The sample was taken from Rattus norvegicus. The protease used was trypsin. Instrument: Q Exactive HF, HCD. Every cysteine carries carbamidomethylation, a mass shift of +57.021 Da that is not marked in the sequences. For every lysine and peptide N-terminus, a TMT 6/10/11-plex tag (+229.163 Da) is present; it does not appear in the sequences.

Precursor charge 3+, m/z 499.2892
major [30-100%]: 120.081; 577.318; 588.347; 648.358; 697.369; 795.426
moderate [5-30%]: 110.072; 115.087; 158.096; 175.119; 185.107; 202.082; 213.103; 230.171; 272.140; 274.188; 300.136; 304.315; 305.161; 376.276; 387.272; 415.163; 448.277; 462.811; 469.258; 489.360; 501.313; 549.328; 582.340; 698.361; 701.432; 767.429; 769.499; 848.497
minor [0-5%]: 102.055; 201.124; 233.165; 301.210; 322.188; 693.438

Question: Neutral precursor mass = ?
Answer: 1494.846 Da, where the mass equals 3 times (m/z − 1.00728).

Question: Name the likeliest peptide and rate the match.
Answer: AFEAFLSNIVR
Probability correct: 99%
Alternatives: none close

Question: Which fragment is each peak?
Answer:
* 120.081 = F immonium
* 588.347 = y5
* 648.358 = b4
* 577.318 = b3
* 795.426 = b5
* 175.119 = y1
* 701.432 = y6
* 501.313 = y4
* 274.188 = y2
* 448.277 = b2
* 767.429 = a5
* 230.171 = cleaved tag
* 387.272 = y3
* 848.497 = y7
* 549.328 = a3
* 202.082 = int(SN)
* 102.055 = E immonium
* 301.210 = b1
* 201.124 = int(LS)

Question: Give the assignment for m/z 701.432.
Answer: At m/z 701.432: y6, corresponding to the last 6 residues (LSNIVR), charge 1+.